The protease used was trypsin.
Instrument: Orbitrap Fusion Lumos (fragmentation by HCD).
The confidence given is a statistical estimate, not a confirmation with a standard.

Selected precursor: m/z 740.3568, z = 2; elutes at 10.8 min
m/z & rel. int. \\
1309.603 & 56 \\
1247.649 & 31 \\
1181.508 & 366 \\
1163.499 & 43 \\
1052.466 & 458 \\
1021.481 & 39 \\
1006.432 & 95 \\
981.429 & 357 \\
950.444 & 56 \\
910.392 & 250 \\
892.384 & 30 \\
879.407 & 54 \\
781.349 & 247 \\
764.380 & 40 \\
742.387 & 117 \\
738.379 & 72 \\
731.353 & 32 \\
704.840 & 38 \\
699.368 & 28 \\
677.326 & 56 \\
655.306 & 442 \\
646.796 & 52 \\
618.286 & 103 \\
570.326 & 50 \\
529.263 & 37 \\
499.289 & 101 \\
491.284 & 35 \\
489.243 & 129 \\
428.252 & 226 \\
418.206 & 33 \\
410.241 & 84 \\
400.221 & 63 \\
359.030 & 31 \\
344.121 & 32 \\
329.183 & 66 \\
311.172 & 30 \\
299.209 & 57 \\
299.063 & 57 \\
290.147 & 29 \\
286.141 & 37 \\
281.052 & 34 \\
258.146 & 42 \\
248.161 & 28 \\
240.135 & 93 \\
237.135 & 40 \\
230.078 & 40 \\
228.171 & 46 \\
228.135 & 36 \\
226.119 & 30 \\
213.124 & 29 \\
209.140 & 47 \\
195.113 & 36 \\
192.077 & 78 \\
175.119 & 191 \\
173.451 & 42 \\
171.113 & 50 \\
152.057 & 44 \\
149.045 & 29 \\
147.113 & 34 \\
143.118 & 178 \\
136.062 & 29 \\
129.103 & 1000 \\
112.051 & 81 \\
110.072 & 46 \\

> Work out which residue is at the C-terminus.
R (arginine).

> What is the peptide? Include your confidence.
AVKEAAEYEAQDR [0.99]

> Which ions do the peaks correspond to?
a2: 143.12
b2: 171.11
y1: 175.12
internal VK: 228.17
internal KE-H2O: 240.14
internal KE: 258.15
y2: 290.15
b3: 299.21
internal KEA-H2O: 311.17
internal KEA: 329.18
internal KEAA: 400.22
b4-H2O: 410.24
y3: 418.21
b4: 428.25
y4: 489.24
b5: 499.29
b6: 570.33
y5: 618.29
y11-NH3²⁺: 646.80
y11²⁺: 655.31
b7: 699.37
y12²⁺: 704.84
p-H2O²⁺: 731.35
y6: 781.35
y7-H2O: 892.38
y7: 910.39
y8: 981.43
y9: 1052.47
y10-H2O: 1163.50
y10: 1181.51
y11: 1309.60

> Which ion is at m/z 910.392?
m/z 910.392 represents y7, namely the last 7 residues (EYEAQDR), charge 1+.

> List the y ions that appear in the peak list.
y1, y2, y3, y4, y5, y6, y7, y8, y9, y10, y11 and y12.